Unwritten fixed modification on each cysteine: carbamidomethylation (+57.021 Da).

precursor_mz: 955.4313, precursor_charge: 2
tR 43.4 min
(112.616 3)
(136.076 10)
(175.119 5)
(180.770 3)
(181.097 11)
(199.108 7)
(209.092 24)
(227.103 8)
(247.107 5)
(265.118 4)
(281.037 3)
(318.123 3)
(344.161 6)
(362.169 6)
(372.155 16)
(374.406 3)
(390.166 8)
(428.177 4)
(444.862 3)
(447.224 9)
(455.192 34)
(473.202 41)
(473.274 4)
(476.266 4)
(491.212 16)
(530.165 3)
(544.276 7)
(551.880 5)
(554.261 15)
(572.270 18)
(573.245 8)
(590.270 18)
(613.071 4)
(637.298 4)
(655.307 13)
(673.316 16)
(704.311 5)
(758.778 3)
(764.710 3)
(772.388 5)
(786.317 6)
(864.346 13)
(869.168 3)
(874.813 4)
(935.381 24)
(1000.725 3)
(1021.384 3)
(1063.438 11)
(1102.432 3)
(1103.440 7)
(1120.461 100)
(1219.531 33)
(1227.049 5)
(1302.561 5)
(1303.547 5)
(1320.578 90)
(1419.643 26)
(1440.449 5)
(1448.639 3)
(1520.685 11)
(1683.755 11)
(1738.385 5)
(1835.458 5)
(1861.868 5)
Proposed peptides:
1. (ac)-SPYTVTVGQACNPSACR (0.99)
Formula: C78H124N24O28S2; Mass error: +1.2 ppm; Protein match: Filamin-A (FLNA, P21333); Location: 468-484; Organism: Homo sapiens; Precursor neutral mass: 1908.848 Da; Order not shown by the fragments: S1-P2, V5-T6, P13-C16
Identified fragments:
1120.461 → y10
1320.578 → b12
473.202 → b4-H2O
1219.531 → y11
1419.643 → y13
935.381 → y8
209.092 → b2-H2O
572.270 → b5-H2O
590.270 → y5
491.212 → b4
673.316 → b6-H2O
372.155 → b3-H2O
864.346 → y7
1063.438 → y9
1520.685 → y14
1683.755 → y15
136.076 → immonium Y
390.166 → b3
573.245 → y5-NH3
227.103 → b2
1103.440 → y10-NH3
199.108 → a2
362.169 → a3
704.311 → y6
772.388 → b7-H2O
175.119 → y1
247.107 → internal YT-H2O
265.118 → internal YT
318.123 → y2-NH3

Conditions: This sample is of Homo sapiens origin. Protein digestion was performed with trypsin. Fragmentation technique: HCD.